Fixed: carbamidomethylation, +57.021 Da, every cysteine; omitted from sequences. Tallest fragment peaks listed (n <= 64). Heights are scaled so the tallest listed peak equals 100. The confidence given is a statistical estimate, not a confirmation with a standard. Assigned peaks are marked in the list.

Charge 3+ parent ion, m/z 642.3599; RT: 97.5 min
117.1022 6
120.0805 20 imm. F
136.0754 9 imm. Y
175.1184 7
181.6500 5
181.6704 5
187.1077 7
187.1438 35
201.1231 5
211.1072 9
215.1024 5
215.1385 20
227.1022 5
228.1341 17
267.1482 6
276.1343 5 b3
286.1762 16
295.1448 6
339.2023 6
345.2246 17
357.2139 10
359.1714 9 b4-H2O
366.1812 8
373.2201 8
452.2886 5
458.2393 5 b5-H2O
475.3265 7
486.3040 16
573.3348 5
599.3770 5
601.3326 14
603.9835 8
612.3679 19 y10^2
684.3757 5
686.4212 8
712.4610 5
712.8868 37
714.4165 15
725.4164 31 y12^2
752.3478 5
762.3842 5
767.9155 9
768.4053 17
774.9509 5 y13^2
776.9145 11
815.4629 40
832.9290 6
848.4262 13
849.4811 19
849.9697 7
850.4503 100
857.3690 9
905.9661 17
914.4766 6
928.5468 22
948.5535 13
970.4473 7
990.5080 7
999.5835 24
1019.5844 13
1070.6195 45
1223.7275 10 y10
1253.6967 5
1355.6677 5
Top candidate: AGFTVPEPLSLRPHYIK [0.90]
Elemental formula: C91H141N23O23 | Monoisotopic mass: 1924.0571 Da | Error: +0.4 ppm | Explained intensity: 13% | Bonds covered: 4 of 16 | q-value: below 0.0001 | From protein: Hydroxymycolate synthase MmaA4 (mmaA4, Q79FX8) | Organism: Mycobacterium tuberculosis | Measured neutral mass: 1924.058 Da | Stretches of unproven order: A1-F3, P6-E7, P8-K17
Probably mixed in: TLAALTLDLPTR [z=2] - y1 = 175.1184, b2 = 215.1385, b3 = 286.1762, b4 = 357.2139, y3 = 373.2201, y4 = 486.3040, y5 = 601.3326, y6 = 714.4165, y7 = 815.4629, y8 = 928.5468, y9 = 999.5835, y10 = 1070.6195

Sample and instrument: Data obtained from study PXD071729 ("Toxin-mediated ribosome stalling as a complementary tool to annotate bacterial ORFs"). Species of origin: Mycobacterium tuberculosis H37Rv. Digestion protease: trypsin. Recorded on Orbitrap Eclipse.